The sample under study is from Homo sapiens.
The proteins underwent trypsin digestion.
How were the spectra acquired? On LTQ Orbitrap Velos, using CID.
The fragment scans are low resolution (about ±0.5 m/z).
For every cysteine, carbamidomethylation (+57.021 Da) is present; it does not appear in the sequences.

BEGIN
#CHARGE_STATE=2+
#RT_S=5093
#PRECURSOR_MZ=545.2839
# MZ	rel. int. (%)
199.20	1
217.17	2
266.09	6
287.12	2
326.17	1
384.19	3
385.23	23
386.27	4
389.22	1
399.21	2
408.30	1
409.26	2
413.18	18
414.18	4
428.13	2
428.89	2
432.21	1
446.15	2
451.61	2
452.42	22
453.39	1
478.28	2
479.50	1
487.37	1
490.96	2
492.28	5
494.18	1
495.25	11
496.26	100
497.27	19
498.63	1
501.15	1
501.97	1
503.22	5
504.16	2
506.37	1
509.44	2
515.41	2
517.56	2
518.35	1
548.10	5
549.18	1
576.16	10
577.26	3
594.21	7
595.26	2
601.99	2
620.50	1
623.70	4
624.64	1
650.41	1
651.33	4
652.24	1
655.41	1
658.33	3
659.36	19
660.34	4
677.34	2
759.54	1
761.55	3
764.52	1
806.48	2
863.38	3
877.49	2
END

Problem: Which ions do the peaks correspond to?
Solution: 399.21 [y3 +TLR(+10)], 496.26 [y4 +P], 659.36 [y5 +Y], 452.42 [y7^2 +PF], 594.21 [b5], 478.28 [y4-H2O], 266.09 [b3-H2O], 413.18 [b4-H2O], 576.16 [b5-H2O], 877.49 [a8], 414.18 [b4-H2O M+1], 497.27 [y4 M+1], 577.26 [b5-H2O M+1], 595.26 [b5 M+1], 660.34 [y5 M+1]

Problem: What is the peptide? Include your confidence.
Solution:
1. EGPFYPTLR(+10) (prob. 99%)

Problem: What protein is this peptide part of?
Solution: Malignant T-cell-amplified sequence 1 (MCTS1, Q9ULC4), residues 75 to 83.

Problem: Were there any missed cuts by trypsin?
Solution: None.

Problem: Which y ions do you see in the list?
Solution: y3, y4, y5 and y7.